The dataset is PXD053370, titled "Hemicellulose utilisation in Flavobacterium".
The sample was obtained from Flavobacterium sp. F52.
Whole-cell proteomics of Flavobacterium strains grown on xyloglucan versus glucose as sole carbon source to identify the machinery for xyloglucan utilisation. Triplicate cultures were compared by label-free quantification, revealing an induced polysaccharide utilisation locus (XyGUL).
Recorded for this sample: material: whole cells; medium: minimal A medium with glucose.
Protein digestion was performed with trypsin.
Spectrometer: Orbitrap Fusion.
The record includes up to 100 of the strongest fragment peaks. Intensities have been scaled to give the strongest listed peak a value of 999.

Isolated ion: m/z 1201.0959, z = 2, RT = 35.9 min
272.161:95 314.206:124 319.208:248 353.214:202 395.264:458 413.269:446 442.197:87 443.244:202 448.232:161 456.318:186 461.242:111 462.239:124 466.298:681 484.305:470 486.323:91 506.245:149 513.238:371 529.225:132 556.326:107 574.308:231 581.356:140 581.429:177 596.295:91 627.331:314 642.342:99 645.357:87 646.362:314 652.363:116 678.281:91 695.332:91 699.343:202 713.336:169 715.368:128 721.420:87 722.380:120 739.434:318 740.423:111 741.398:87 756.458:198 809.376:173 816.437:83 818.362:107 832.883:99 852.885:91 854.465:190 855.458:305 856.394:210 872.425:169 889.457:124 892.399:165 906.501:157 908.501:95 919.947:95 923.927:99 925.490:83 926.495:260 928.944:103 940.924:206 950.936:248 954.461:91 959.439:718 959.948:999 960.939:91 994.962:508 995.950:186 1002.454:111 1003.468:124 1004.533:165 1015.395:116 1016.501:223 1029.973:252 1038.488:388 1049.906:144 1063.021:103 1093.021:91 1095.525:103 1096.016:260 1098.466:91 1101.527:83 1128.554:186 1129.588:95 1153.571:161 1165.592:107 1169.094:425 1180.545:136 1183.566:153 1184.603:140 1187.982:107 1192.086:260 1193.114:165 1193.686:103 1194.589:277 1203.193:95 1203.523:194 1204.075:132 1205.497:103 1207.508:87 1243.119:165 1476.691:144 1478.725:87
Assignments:
- y4, 448.232
- y6 +NH, 699.343
- y9 +M[+15.9949]GV, 1002.454
- y10 +V, 1101.527
- y13 +PMF, 1476.691
- y18(2+), 959.439
- y19(2+) +A, 994.962
- y20(2+) +S, 1038.488
- b4, 413.269
- b5 +A, 484.305
- b6 +P, 581.356
- b8 +SA, 739.434
- b9 +D, 854.465
- b10 +A, 925.490
- b12 +PM, 1153.571
- y11-CH4SO, 1184.603
- y18-NH3(2+), 950.936
- y20-NH3(2+), 1029.973
- b4-H2O, 395.264
- b5-H2O, 466.298
- b8-H2O, 721.420
- b11-H2O, 1004.533
- p-CH4SO(2+), 1169.094
- p-H2O(2+), 1192.086
- IIS internal, 314.206
- y18(2+)+i, 959.948
Peptide call: VIISAPSADAPMFVM[+15.9949]GVNHETAK, 0.99
Chemical formula: C105H169N27O33S2 | Precursor error: -1.9 ppm | Explained intensity: 42% | Bonds covered: 12 of 22 | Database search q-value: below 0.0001 | Protein match: Glyceraldehyde-3-phosphate dehydrogenase (gapA, A0A1G5HCQ8) | Position in protein: 118-140 | Measured neutral mass: 2400.177 Da | Order taken from the database: V1-I3, S7-A8, P11-M12, M15-V17, N18-H19, E20-K23